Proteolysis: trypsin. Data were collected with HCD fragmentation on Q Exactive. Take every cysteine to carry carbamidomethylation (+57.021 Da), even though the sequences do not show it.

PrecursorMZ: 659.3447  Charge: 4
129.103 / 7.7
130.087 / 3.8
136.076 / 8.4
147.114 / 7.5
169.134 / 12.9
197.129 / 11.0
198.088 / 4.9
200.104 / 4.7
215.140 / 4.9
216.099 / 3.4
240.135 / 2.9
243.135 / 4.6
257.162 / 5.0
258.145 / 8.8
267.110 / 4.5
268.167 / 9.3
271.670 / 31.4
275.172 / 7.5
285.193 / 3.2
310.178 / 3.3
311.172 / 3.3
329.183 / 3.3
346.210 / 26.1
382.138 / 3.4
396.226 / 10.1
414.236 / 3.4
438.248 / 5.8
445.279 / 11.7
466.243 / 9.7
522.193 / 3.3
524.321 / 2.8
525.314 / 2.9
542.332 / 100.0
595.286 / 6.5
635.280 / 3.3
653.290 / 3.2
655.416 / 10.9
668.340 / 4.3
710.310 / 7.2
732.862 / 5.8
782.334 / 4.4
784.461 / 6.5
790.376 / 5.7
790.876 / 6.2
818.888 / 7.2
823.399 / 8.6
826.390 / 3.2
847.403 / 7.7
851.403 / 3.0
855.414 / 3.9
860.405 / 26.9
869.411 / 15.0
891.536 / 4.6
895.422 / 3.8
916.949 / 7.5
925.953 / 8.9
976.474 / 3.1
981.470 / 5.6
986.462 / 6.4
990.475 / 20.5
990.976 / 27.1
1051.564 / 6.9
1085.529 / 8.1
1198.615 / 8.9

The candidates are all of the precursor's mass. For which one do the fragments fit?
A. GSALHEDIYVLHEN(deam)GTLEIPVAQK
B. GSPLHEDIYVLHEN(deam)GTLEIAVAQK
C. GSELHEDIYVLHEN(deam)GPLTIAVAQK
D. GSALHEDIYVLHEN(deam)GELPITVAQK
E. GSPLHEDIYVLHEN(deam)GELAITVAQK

A = GSALHEDIYVLHEN(deam)GTLEIPVAQK.

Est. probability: 0.98
Peak assignments:
147.114 y1
275.172 y2
346.210 y3
445.279 y4
542.332 y5
271.670 y5^2+
655.416 y6
784.461 y7
216.099 b3
329.183 b4
466.243 b5
595.286 b6
710.310 b7
823.399 b8
986.462 b9
1085.529 b10
1198.615 b11
668.340 b12^2+
732.862 b13^2+
790.376 b14^2+
818.888 b15^2+
869.411 b16^2+
925.953 b17^2+
990.475 b18^2+
129.103 y1-H2O
130.087 y1-NH3
257.162 y2-H2O
258.145 y2-NH3
198.088 b3-H2O
311.172 b4-H2O
860.405 b16-H2O^2+
916.949 b17-H2O^2+
981.470 b18-H2O^2+
438.248 a5
169.134 PV-CO internal
197.129 PV internal
200.104 AQ internal
215.140 TL internal
243.135 LE internal
267.110 HE internal
268.167 PVA internal
382.138 HED internal
396.226 PVAQ internal
136.076 Y immonium
790.876 b14^2+ isotope
990.976 b18^2+ isotope